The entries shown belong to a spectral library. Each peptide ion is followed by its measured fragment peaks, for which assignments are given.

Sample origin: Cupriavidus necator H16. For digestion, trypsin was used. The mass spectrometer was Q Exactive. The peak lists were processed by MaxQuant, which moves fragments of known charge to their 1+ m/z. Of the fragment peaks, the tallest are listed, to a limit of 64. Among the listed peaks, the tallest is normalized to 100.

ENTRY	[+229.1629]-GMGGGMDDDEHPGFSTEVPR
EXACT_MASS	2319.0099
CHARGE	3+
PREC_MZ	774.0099
Masse 110.072 Int. 100 "immonium H"
Masse 989.506 Int. 88 "y9"
Masse 1065.418 Int. 40 "b9"
Masse 1194.461 Int. 30 "b10"
Masse 892.453 Int. 19 "y8"
Masse 272.173 Int. 12 "y2"
Masse 589.298 Int. 12 "b5"
Masse 1166.466 Int. 12 "a10"
Masse 950.391 Int. 11 "b8"
Masse 255.146 Int. 10 "y2-NH3"
Masse 835.365 Int. 10 "b7"
Masse 371.241 Int. 9 "y3"
Masse 155.082 Int. 8 "internal PG"
Masse 1331.520 Int. 8 "b11"
Masse 230.171 Int. 8 "tag ion"
Masse 688.363 Int. 8 "y6"
Masse 267.110 Int. 7 "internal EH"
Masse 720.338 Int. 7 "b6"
Masse 175.120 Int. 7 "y1"
Masse 835.434 Int. 6 "y7"
Masse 418.234 Int. 6 "b2"
Masse 1108.558 Int. 6 "y10-H2O"
Masse 971.491 Int. 5 "y9-H2O"
Masse 249.099 Int. 5 "internal EH-H2O"
Masse 221.104 Int. 5
Masse 1303.526 Int. 5 "a11"
Masse 102.056 Int. 5 "immonium E"
Masse 287.193 Int. 5 "b1"
Masse 619.273 Int. 5 "internal PGFSTE"
Masse 104.054 Int. 5 "immonium M"
Masse 532.277 Int. 5 "b4"
Masse 1126.568 Int. 4 "y10"
Masse 302.151 Int. 4 "internal PGF"
Masse 475.255 Int. 4 "b3"
Masse 718.342 Int. 4
Masse 120.081 Int. 4 "immonium F"
Masse 473.330 Int. 4
Masse 1545.964 Int. 4
Masse 235.120 Int. 4 "internal HP"
Masse 601.333 Int. 3 "y5"
Masse 1285.517 Int. 3
Masse 692.344 Int. 3 "a6"
Masse 390.238 Int. 3 "a2"
Masse 231.062 Int. 2 "internal DD"
Masse 601.263 Int. 2
Masse 500.284 Int. 2 "y4"
Masse 1047.407 Int. 2 "b9-H2O"
Masse 945.479 Int. 2
Masse 690.346 Int. 2
Masse 389.184 Int. 2 "internal PGFS"
Masse 274.156 Int. 2
Masse 140.082 Int. 2
Masse 112.088 Int. 2 "immonium R-NH3"
Masse 346.090 Int. 2 "internal DDD"
Masse 993.433 Int. 2
Masse 371.173 Int. 2
Masse 158.093 Int. 2 "y1-NH3"
Masse 113.072 Int. 2
Masse 1313.510 Int. 2 "b11-H2O"
Masse 274.132 Int. 2
Masse 239.115 Int. 2 "internal EH-CO"
Masse 161.075 Int. 1
Masse 561.303 Int. 1 "a5"
Masse 1949.792 Int. 1 "b17"
END
Probability: 0.99

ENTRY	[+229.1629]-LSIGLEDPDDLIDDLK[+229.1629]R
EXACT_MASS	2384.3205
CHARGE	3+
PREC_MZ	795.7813
Masse 1428.796 Int. 100 "y10"
Masse 2385.338 Int. 93 "p"
Masse 957.549 Int. 48 "b7"
Masse 230.172 Int. 45 "tag ion"
Masse 1101.688 Int. 45 "y7"
Masse 760.493 Int. 35 "y4"
Masse 645.465 Int. 32 "y3"
Masse 1216.716 Int. 30 "y8"
Masse 2230.218 Int. 23
Masse 175.120 Int. 20 "y1"
Masse 430.289 Int. 19 "b2"
Masse 343.256 Int. 17 "b1"
Masse 120.082 Int. 16
Masse 600.395 Int. 15 "b4"
Masse 878.413 Int. 14
Masse 1273.677 Int. 14
Masse 328.116 Int. 13 "internal DPD"
Masse 136.077 Int. 12
Masse 532.380 Int. 12 "y2"
Masse 315.262 Int. 11 "a1"
Masse 543.373 Int. 11 "b3"
Masse 807.375 Int. 11
Masse 842.523 Int. 11 "b6"
Masse 713.479 Int. 10 "b5"
Masse 1284.658 Int. 9 "b10"
Masse 2043.085 Int. 8 "y16"
Masse 875.521 Int. 8 "y5"
Masse 376.278 Int. 8
Masse 991.496 Int. 7
Masse 110.072 Int. 7
Masse 988.603 Int. 6 "y6"
Masse 173.151 Int. 6
Masse 201.125 Int. 6 "internal SI"
Masse 1410.780 Int. 6 "y10-H2O"
Masse 858.494 Int. 5 "y5-NH3"
Masse 1842.971 Int. 5 "y14"
Masse 213.088 Int. 4 "internal DP"
Masse 2211.211 Int. 4 "b16"
Masse 946.568 Int. 4
Masse 173.130 Int. 4 "internal SI-CO"
Masse 433.299 Int. 4
Masse 1543.821 Int. 4 "y11"
Masse 1169.627 Int. 4 "b9"
Masse 171.114 Int. 4 "internal IG"
Masse 258.147 Int. 4 "internal SIG"
Masse 765.371 Int. 4
Masse 1061.593 Int. 4
Masse 515.379 Int. 4 "a3"
Masse 685.485 Int. 4 "a5"
Masse 443.144 Int. 3 "internal DPDD"
Masse 545.280 Int. 3
Masse 186.154 Int. 3
Masse 743.466 Int. 3 "y4-NH3"
Masse 730.470 Int. 3
Masse 143.119 Int. 3 "internal IG-CO"
Masse 971.577 Int. 3 "y6-NH3"
Masse 102.056 Int. 3 "immonium E"
Masse 441.201 Int. 3 "internal PDDL"
Masse 167.094 Int. 3
Masse 960.575 Int. 3
Masse 1876.994 Int. 3
Masse 112.088 Int. 2 "immonium R-NH3"
Masse 159.093 Int. 2
Masse 1625.841 Int. 2
END
Probability: 0.99

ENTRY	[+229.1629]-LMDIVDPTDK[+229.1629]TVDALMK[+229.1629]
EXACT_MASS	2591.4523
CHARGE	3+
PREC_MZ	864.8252
Masse 1676.973 Int. 100 "y11"
Masse 2592.476 Int. 97 "p"
Masse 230.172 Int. 71 "tag ion"
Masse 916.505 Int. 64 "b6"
Masse 1363.846 Int. 43 "y8"
Masse 589.325 Int. 43 "b3"
Masse 2437.355 Int. 33
Masse 376.278 Int. 25 "y1"
Masse 691.441 Int. 25 "y4"
Masse 343.257 Int. 19 "b1"
Masse 1902.042 Int. 19 "b13"
Masse 986.541 Int. 16
Masse 702.410 Int. 15 "b4"
Masse 175.120 Int. 14
Masse 1522.846 Int. 14
Masse 120.082 Int. 13
Masse 110.072 Int. 12
Masse 315.262 Int. 12 "a1"
Masse 173.151 Int. 10
Masse 136.077 Int. 9
Masse 507.320 Int. 9 "y2"
Masse 1229.631 Int. 8 "b9"
Masse 801.483 Int. 8 "b5"
Masse 186.154 Int. 7
Masse 1726.958 Int. 7
Masse 1520.850 Int. 7
Masse 159.093 Int. 7
Masse 474.299 Int. 7 "b2"
Masse 2574.459 Int. 6
Masse 2085.154 Int. 6
Masse 896.501 Int. 6 "y12²⁺"
Masse 673.415 Int. 5 "y8-H2O²⁺"
Masse 1006.587 Int. 5 "y7"
Masse 167.094 Int. 5
Masse 183.151 Int. 4
Masse 288.206 Int. 4
Masse 2004.153 Int. 4 "y14"
Masse 143.119 Int. 4
Masse 806.469 Int. 4 "y5"
Masse 101.072 Int. 4
Masse 155.127 Int. 4
Masse 620.405 Int. 4 "y3"
Masse 199.110 Int. 4 "internal PT"
Masse 201.125 Int. 4 "internal TV"
Masse 905.539 Int. 4 "y6"
Masse 158.094 Int. 3
Masse 1632.940 Int. 3
Masse 226.121 Int. 3
Masse 211.147 Int. 3
Masse 286.142 Int. 3 "internal VDA"
Masse 171.114 Int. 3 "internal PT-CO"
Masse 1504.836 Int. 3
Masse 794.445 Int. 3
Masse 272.174 Int. 3
Masse 102.056 Int. 3
Masse 174.125 Int. 3
Masse 871.516 Int. 2 "internal PTDK[+229.1629]TV"
Masse 183.114 Int. 2 "internal TV-H2O"
Masse 829.983 Int. 2 "y11-H2O²⁺"
Masse 803.437 Int. 2
Masse 473.334 Int. 2
Masse 1153.667 Int. 2
Masse 732.449 Int. 2
Masse 181.099 Int. 2 "internal PT-H2O"
END
Probability: 0.99

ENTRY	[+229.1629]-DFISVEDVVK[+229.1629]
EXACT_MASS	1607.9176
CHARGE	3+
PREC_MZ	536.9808
Masse 475.346 Int. 100 "y2"
Masse 376.277 Int. 96 "y1"
Masse 1607.906 Int. 79
Masse 674.373 Int. 64 "b4-H2O"
Masse 692.386 Int. 48 "b4"
Masse 230.171 Int. 44 "tag ion"
Masse 492.267 Int. 42 "b2"
Masse 1035.521 Int. 40 "b7"
Masse 1452.784 Int. 40
Masse 605.351 Int. 35 "b3"
Masse 175.120 Int. 35
Masse 159.093 Int. 32
Masse 515.304 Int. 23
Masse 965.505 Int. 22
Masse 306.161 Int. 22
Masse 345.199 Int. 22 "b1"
Masse 187.109 Int. 22 "internal SV"
Masse 102.056 Int. 21 "immonium E"
Masse 299.063 Int. 19
Masse 689.440 Int. 19 "y4"
Masse 574.414 Int. 16 "y3"
Masse 791.452 Int. 16 "b5"
Masse 414.293 Int. 15
Masse 159.114 Int. 14 "internal SV-CO"
Masse 1248.669 Int. 13
Masse 120.082 Int. 12 "immonium F"
Masse 577.356 Int. 12 "a3"
Masse 464.273 Int. 11 "a2"
Masse 773.442 Int. 11 "b5-H2O"
Masse 513.361 Int. 10
Masse 245.078 Int. 10 "internal ED"
Masse 1585.923 Int. 10
Masse 642.404 Int. 9
Masse 227.067 Int. 8 "internal ED-H2O"
Masse 301.209 Int. 8
Masse 788.419 Int. 8
Masse 136.076 Int. 8
Masse 628.388 Int. 8
Masse 359.242 Int. 8
Masse 110.072 Int. 7
Masse 818.483 Int. 7 "y5"
Masse 158.093 Int. 7
Masse 133.087 Int. 7
Masse 133.044 Int. 7
Masse 1116.634 Int. 7
Masse 1405.797 Int. 7
Masse 1319.702 Int. 7
Masse 634.299 Int. 6
Masse 173.151 Int. 6
Masse 273.214 Int. 6
Masse 920.494 Int. 6 "b6"
Masse 229.119 Int. 6 "internal VE"
Masse 907.472 Int. 6
Masse 201.124 Int. 6 "internal IS"
Masse 563.261 Int. 6
Masse 167.056 Int. 6
Masse 1187.669 Int. 6
Masse 763.457 Int. 6 "a5"
Masse 664.389 Int. 5 "a4"
Masse 344.147 Int. 5 "internal VED"
Masse 760.424 Int. 5
Masse 171.150 Int. 5
Masse 112.088 Int. 5
Masse 116.071 Int. 5
END
Probability: 0.99

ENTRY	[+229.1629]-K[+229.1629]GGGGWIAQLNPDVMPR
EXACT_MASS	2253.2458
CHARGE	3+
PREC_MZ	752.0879
Masse 973.603 Int. 100 "a6"
Masse 1001.598 Int. 94 "b6"
Masse 1114.683 Int. 79 "b7"
Masse 1185.720 Int. 64 "b8"
Masse 1313.778 Int. 59 "b9"
Masse 1501.774 Int. 58
Masse 230.172 Int. 54 "tag ion"
Masse 502.283 Int. 52 "y4"
Masse 714.363 Int. 36 "y6"
Masse 175.120 Int. 33 "y1"
Masse 815.518 Int. 31 "b5"
Masse 1140.586 Int. 29 "y10"
Masse 1086.687 Int. 27 "a7"
Masse 1346.655 Int. 27
Masse 2099.143 Int. 26
Masse 828.406 Int. 25 "y7"
Masse 376.278 Int. 21
Masse 288.205 Int. 21
Masse 530.353 Int. 21
Masse 136.077 Int. 21
Masse 159.093 Int. 18 "immonium W"
Masse 941.488 Int. 18 "y8"
Masse 1202.746 Int. 18
Masse 255.147 Int. 17 "y2-NH3"
Masse 120.082 Int. 17
Masse 2237.243 Int. 14
Masse 1285.781 Int. 14 "a9"
Masse 634.342 Int. 14
Masse 272.173 Int. 14 "y2"
Masse 1069.546 Int. 13 "y9"
Masse 868.436 Int. 12
Masse 110.072 Int. 12
Masse 167.094 Int. 12
Masse 1426.859 Int. 11 "b10"
Masse 1540.904 Int. 11 "b11"
Masse 787.523 Int. 11 "a5"
Masse 744.431 Int. 10
Masse 158.093 Int. 9 "y1-NH3"
Masse 101.072 Int. 8 "immonium Q"
Masse 1125.539 Int. 8
Masse 173.151 Int. 8
Masse 213.088 Int. 7 "internal PD"
Masse 377.241 Int. 7
Masse 922.472 Int. 7
Masse 1214.577 Int. 7
Masse 343.257 Int. 7
Masse 403.215 Int. 7 "y3"
Masse 312.157 Int. 7 "internal PDV"
Masse 349.243 Int. 6
Masse 200.104 Int. 6 "internal AQ"
Masse 736.391 Int. 6
Masse 112.088 Int. 6 "immonium R-NH3"
Masse 1253.669 Int. 6 "y11"
Masse 1484.951 Int. 5
Masse 186.154 Int. 5
Masse 811.374 Int. 5 "y7-NH3"
Masse 197.130 Int. 5
Masse 357.686 Int. 5 "y6²⁺"
Masse 115.088 Int. 5
Masse 1752.980 Int. 5 "b13"
Masse 486.804 Int. 4
Masse 1052.523 Int. 4 "y9-NH3"
Masse 104.054 Int. 4 "immonium M"
Masse 617.312 Int. 4 "y5"
END
Probability: 0.99

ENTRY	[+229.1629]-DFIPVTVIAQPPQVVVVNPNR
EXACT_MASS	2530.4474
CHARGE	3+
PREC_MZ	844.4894
Masse 1218.699 Int. 100 "y11"
Masse 605.352 Int. 89 "b3"
Masse 884.511 Int. 58 "b6-H2O"
Masse 902.522 Int. 34 "b6"
Masse 280.167 Int. 33 "internal PVT-H2O"
Masse 1121.646 Int. 29 "y10"
Masse 492.268 Int. 24 "b2"
Masse 983.581 Int. 24 "b7-H2O"
Masse 801.474 Int. 21 "b5"
Masse 1001.590 Int. 20 "b7"
Masse 797.465 Int. 17 "y7"
Masse 702.406 Int. 17 "b4"
Masse 226.120 Int. 16 "internal QP"
Masse 698.396 Int. 13 "y6"
Masse 896.534 Int. 12 "y8"
Masse 521.313 Int. 12 "internal PPQVV"
Masse 577.357 Int. 11 "a3"
Masse 345.199 Int. 10 "b1"
Masse 422.242 Int. 9 "internal PPQV"
Masse 325.189 Int. 9 "internal PQV"
Masse 599.329 Int. 9 "y5"
Masse 386.217 Int. 9 "y3"
Masse 500.260 Int. 9 "y4"
Masse 323.173 Int. 9 "internal QPP"
Masse 230.172 Int. 8 "tag ion"
Masse 620.380 Int. 8 "internal PPQVVV"
Masse 298.178 Int. 6 "internal PVT"
Masse 175.120 Int. 6 "y1"
Masse 464.273 Int. 6 "a2"
Masse 101.072 Int. 6 "immonium Q"
Masse 1277.583 Int. 6
Masse 1408.622 Int. 6
Masse 1114.673 Int. 6 "b8"
Masse 1024.593 Int. 5 "y9"
Masse 1346.759 Int. 5 "y12"
Masse 369.190 Int. 5 "y3-NH3"
Masse 1417.793 Int. 5 "y13"
Masse 394.247 Int. 5
Masse 1185.712 Int. 5 "b9"
Masse 424.258 Int. 5 "internal PQVV"
Masse 483.234 Int. 5 "y4-NH3"
Masse 185.130 Int. 4 "internal IA"
Masse 719.449 Int. 4
Masse 1539.664 Int. 4
Masse 1329.732 Int. 4 "y12-NH3"
Masse 169.135 Int. 4 "internal PV-CO"
Masse 376.278 Int. 4
Masse 858.493 Int. 4
Masse 201.125 Int. 4 "internal VT"
Masse 115.088 Int. 4
Masse 1201.673 Int. 3 "y11-NH3"
Masse 1104.620 Int. 3 "y10-NH3"
Masse 197.130 Int. 3 "internal PV"
Masse 447.315 Int. 3
Masse 773.478 Int. 3 "a5"
Masse 198.125 Int. 3 "internal QP-CO"
Masse 833.489 Int. 3
Masse 185.166 Int. 3
Masse 493.317 Int. 3
Masse 379.238 Int. 2
Masse 2531.281 Int. 2
Masse 173.130 Int. 2 "internal VT-CO"
Masse 305.164 Int. 2
Masse 991.616 Int. 2
END
Probability: 0.99